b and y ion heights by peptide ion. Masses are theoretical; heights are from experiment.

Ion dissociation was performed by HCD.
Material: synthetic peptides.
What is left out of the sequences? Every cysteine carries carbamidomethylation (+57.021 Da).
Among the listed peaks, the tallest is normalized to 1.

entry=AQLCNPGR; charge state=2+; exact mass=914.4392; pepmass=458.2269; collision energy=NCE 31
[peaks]
175.119 ... 0.05 [y1+]
200.103 ... 0.46 [b2+]
232.140 ... 0.01 [y2+]
302.137 ... 0.02 [y5++]
313.187 ... 0.04 [b3+]
329.193 ... 0.21 [y3+]
358.679 ... 0.01 [y6++]
422.708 ... 0.01 [y7++]
443.236 ... 0.19 [y4+]
603.267 ... 0.57 [y5+]
716.351 ... 1.00 [y6+]
844.409 ... 0.01 [y7+]
//

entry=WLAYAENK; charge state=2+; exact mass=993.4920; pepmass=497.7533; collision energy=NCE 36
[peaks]
147.113 ... 0.17 [y1+]
261.156 ... 1.00 [y2+]
300.171 ... 0.28 [b2+]
312.653 ... 0.01 [y5++]
371.208 ... 0.09 [b3+]
390.198 ... 0.26 [y3+]
461.235 ... 0.55 [y4+]
624.299 ... 0.37 [y5+]
695.336 ... 0.74 [y6+]
808.420 ... 0.27 [y7+]
//

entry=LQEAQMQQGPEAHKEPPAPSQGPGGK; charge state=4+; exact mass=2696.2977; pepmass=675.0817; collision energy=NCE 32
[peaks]
147.113 ... 0.05 [y1+]
204.134 ... 0.04 [y2+]
242.150 ... 0.80 [b2+]
261.156 ... 0.03 [y3+]
358.208 ... 0.22 [y4+]
364.190 ... 0.61 [y8++]
371.193 ... 0.24 [b3+]
415.230 ... 0.30 [y5+]
442.230 ... 0.12 [b4+]
448.235 ... 0.11 [y10++]
496.762 ... 0.96 [y11++]
526.256 ... 0.11 [b14+++]
543.289 ... 0.08 [y6+]
561.283 ... 0.02 [y12++]
561.953 ... 0.04 [y17+++]
569.270 ... 0.02 [b15+++]
570.288 ... 0.22 [b5+]
580.960 ... 0.04 [y18+++]
623.646 ... 0.02 [y19+++]
625.330 ... 0.08 [y13++]
630.321 ... 0.28 [y7+]
666.333 ... 0.08 [y20+++]
693.860 ... 0.11 [y14++]
701.329 ... 0.14 [b6+]
710.013 ... 0.05 [y21+++]
724.833 ... 0.04 [b13++]
727.373 ... 1.00 [y8+]
729.378 ... 0.14 [y15++]
752.699 ... 0.04 [y22+++]
776.378 ... 0.09 [y23+++]
793.900 ... 0.02 [y16++]
798.410 ... 0.18 [y9+]
819.392 ... 0.09 [y24+++]
829.387 ... 0.05 [b7+]
842.426 ... 0.27 [y17++]
851.071 ... 0.02 [b25+++]
853.402 ... 0.06 [b15++]
870.937 ... 0.59 [y18++]
895.463 ... 0.26 [y10+]
934.966 ... 0.15 [y19++]
985.973 ... 0.04 [b18++]
992.516 ... 0.80 [y11+]
998.995 ... 0.11 [y20++]
1064.516 ... 0.24 [y21++]
1121.559 ... 0.12 [y12+]
1128.545 ... 0.03 [y22++]
1164.063 ... 0.03 [y23++]
1249.654 ... 0.07 [y13+]
//

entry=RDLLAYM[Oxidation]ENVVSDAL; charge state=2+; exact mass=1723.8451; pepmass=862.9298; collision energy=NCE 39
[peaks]
132.102 ... 0.22 [y1+]
203.139 ... 0.32 [y2+]
272.135 ... 0.21 [b2+]
385.219 ... 0.15 [b3+]
405.198 ... 0.01 [y4+]
440.223 ... 0.16 [b7++]
498.303 ... 0.47 [b4+]
504.266 ... 0.01 [y5+]
504.745 ... 0.04 [b8++]
561.766 ... 0.03 [b9++]
569.341 ... 0.95 [b5+]
611.300 ... 0.17 [b10++]
732.404 ... 1.00 [b6+]
879.439 ... 0.36 [b7+]
1008.482 ... 0.24 [b8+]
1122.525 ... 0.42 [b9+]
1221.593 ... 0.15 [b10+]
1320.662 ... 0.02 [b11+]
1522.721 ... 0.01 [b13+]
//

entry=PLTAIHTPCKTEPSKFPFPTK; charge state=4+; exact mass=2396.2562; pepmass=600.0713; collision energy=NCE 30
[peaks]
147.113 ... 0.40 [y1+]
211.144 ... 0.56 [b2+]
248.160 ... 0.06 [y2+]
295.171 ... 0.12 [y5++]
312.192 ... 0.11 [b3+]
317.190 ... 0.30 [b6++]
345.213 ... 0.61 [y3+]
367.713 ... 0.31 [b7++]
368.705 ... 0.11 [y6++]
383.229 ... 0.13 [b4+]
432.753 ... 0.06 [y7++]
492.282 ... 0.10 [y4+]
496.313 ... 0.13 [b5+]
524.795 ... 0.44 [y9++]
554.628 ... 0.09 [b15+++]
555.289 ... 0.21 [y14+++]
588.971 ... 0.15 [y15+++]
589.334 ... 0.78 [y5+]
603.650 ... 0.10 [b16+++]
633.372 ... 0.10 [b6+]
634.657 ... 0.17 [y16+++]
639.840 ... 0.05 [y11++]
672.352 ... 0.15 [y17+++]
675.348 ... 0.09 [b12++]
696.031 ... 0.21 [y18+++]
717.375 ... 0.12 [b19+++]
729.714 ... 1.00 [y19+++]
734.420 ... 0.06 [b7+]
736.403 ... 0.36 [y6+]
767.408 ... 0.42 [y20+++]
783.903 ... 0.07 [y13++]
831.438 ... 0.12 [b15++]
832.429 ... 0.70 [y14++]
864.498 ... 0.08 [y7+]
882.953 ... 0.20 [y15++]
1048.583 ... 0.22 [y9+]
1278.673 ... 0.05 [y11+]
//

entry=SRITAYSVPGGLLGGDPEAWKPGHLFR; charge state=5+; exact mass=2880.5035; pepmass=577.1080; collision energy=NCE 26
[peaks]
175.119 ... 0.04 [y1+]
315.180 ... 0.02 [y5++]
363.706 ... 0.04 [y6++]
390.206 ... 0.05 [b7++]
427.753 ... 0.04 [y7++]
435.271 ... 0.04 [y3+]
439.740 ... 0.02 [b8++]
446.575 ... 0.86 [y11+++]
484.918 ... 0.07 [y12+++]
503.925 ... 0.03 [y13+++]
520.793 ... 0.09 [y8++]
522.932 ... 0.09 [y14+++]
529.309 ... 0.05 [b5+]
545.288 ... 0.04 [b11++]
556.312 ... 0.20 [y9++]
560.627 ... 0.06 [y15+++]
598.321 ... 0.06 [y16+++]
620.833 ... 0.08 [y10++]
668.687 ... 0.84 [y19+++]
669.359 ... 1.00 [y11++]
692.373 ... 0.06 [b6+]
726.405 ... 0.20 [y6+]
755.383 ... 0.09 [y13++]
772.907 ... 0.14 [b16++]
779.405 ... 0.24 [b7+]
783.894 ... 0.29 [y14++]
840.436 ... 0.11 [y15++]
878.473 ... 0.58 [b8+]
954.000 ... 0.06 [y18++]
1089.569 ... 0.03 [b11+]
//

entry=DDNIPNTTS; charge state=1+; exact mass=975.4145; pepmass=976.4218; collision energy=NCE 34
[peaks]
106.050 ... 0.01 [y1+]
207.098 ... 0.03 [y2+]
231.061 ... 0.16 [b2+]
308.145 ... 0.05 [y3+]
345.104 ... 0.49 [b3+]
422.188 ... 0.05 [y4+]
458.188 ... 0.08 [b4+]
519.241 ... 1.00 [y5+]
555.241 ... 0.01 [b5+]
632.325 ... 0.03 [y6+]
770.332 ... 0.01 [b7+]
871.379 ... 0.01 [b8+]
//

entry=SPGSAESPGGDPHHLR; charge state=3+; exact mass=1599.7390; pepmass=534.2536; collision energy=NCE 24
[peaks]
175.119 ... 0.02 [y1+]
185.092 ... 0.11 [b2+]
242.114 ... 0.06 [b3+]
281.664 ... 0.03 [y4++]
288.203 ... 0.02 [y2+]
329.146 ... 0.09 [b4+]
330.190 ... 1.00 [y5++]
400.183 ... 0.06 [b5+]
425.262 ... 0.08 [y3+]
493.252 ... 0.21 [y9++]
529.225 ... 0.12 [b6+]
536.768 ... 0.28 [y10++]
562.321 ... 0.03 [y4+]
601.289 ... 0.20 [y11++]
616.257 ... 0.21 [b7+]
636.808 ... 0.18 [y12++]
659.374 ... 0.11 [y5+]
680.324 ... 0.18 [y13++]
708.834 ... 0.53 [y14++]
757.361 ... 0.03 [y15++]
942.380 ... 0.35 [b11+]
985.496 ... 0.06 [y9+]
//

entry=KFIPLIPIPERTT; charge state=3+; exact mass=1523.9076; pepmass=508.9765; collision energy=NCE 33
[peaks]
120.066 ... 0.01 [y1+]
221.113 ... 0.01 [y2+]
243.657 ... 0.01 [b4++]
276.171 ... 0.01 [b2+]
300.199 ... 0.01 [b5++]
302.158 ... 0.18 [y5++]
356.741 ... 0.01 [b6++]
358.701 ... 0.01 [y6++]
377.214 ... 0.03 [y3+]
389.255 ... 0.09 [b3+]
405.268 ... 0.02 [b7++]
407.227 ... 0.05 [y7++]
463.769 ... 0.01 [y8++]
486.307 ... 0.05 [b4+]
506.257 ... 0.03 [y4+]
599.392 ... 0.42 [b5+]
603.310 ... 1.00 [y5+]
712.476 ... 0.41 [b6+]
716.394 ... 0.04 [y6+]
809.528 ... 0.01 [b7+]
813.446 ... 0.32 [y7+]
922.612 ... 0.01 [b8+]
926.531 ... 0.01 [y8+]
//

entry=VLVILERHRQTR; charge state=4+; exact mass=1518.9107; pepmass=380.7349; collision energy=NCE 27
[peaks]
175.119 ... 0.03 [y1+]
213.160 ... 0.06 [b2+]
285.167 ... 0.01 [y6+++]
349.196 ... 0.02 [y5++]
365.876 ... 0.01 [y8+++]
403.571 ... 0.11 [y9+++]
404.225 ... 0.02 [y3+]
427.247 ... 0.03 [y6++]
436.593 ... 1.00 [y10+++]
474.288 ... 0.76 [y11+++]
491.768 ... 0.01 [y7++]
548.310 ... 0.05 [y8++]
604.852 ... 0.06 [y9++]
654.386 ... 0.02 [y10++]
//

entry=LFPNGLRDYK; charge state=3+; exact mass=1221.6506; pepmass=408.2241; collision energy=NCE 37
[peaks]
147.113 ... 1.00 [y1+]
261.160 ... 0.08 [b2+]
310.176 ... 0.32 [y2+]
358.213 ... 0.04 [b3+]
425.203 ... 0.04 [y3+]
751.410 ... 0.37 [y6+]
865.453 ... 0.65 [y7+]
//

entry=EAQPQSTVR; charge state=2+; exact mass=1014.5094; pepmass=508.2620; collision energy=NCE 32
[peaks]
175.119 ... 0.12 [y1+]
201.087 ... 0.03 [b2+]
329.146 ... 0.03 [b3+]
344.193 ... 0.17 [y6++]
375.235 ... 0.04 [y3+]
462.267 ... 0.15 [y4+]
590.326 ... 0.07 [y5+]
687.378 ... 1.00 [y6+]
//